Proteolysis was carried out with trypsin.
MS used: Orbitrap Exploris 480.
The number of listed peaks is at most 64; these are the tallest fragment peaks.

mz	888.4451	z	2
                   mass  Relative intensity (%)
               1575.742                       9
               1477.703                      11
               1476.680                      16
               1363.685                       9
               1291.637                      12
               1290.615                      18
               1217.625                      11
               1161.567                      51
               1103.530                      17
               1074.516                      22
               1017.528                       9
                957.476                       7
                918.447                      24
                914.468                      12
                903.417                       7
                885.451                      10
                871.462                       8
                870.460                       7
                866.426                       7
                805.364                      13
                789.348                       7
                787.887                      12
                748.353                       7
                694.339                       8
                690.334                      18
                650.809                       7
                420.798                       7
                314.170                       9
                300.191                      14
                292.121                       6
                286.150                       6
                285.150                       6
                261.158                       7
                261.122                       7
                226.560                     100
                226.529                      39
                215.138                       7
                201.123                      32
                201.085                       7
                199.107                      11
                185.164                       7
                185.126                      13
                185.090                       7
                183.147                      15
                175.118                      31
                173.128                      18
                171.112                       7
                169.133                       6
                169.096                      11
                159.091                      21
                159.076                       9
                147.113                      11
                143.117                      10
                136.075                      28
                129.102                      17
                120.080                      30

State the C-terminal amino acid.
Arginine [R].

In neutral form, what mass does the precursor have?
1774.876 Da, the result of (m/z minus 1.00728) times 2.

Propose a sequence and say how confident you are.
SLVWEGSVLDSEEGIR
Match confidence: 0.99
Lower-ranked matches: none close

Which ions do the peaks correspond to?
1161.57 -> y11; 201.12 -> b2; 175.12 -> y1; 918.45 -> y8; 159.09 -> W immonium; 173.13 -> a2; 690.33 -> y6; 1290.62 -> y12; 1476.68 -> y13; 300.19 -> b3; 805.36 -> y7; 1575.74 -> y14; 1017.53 -> y9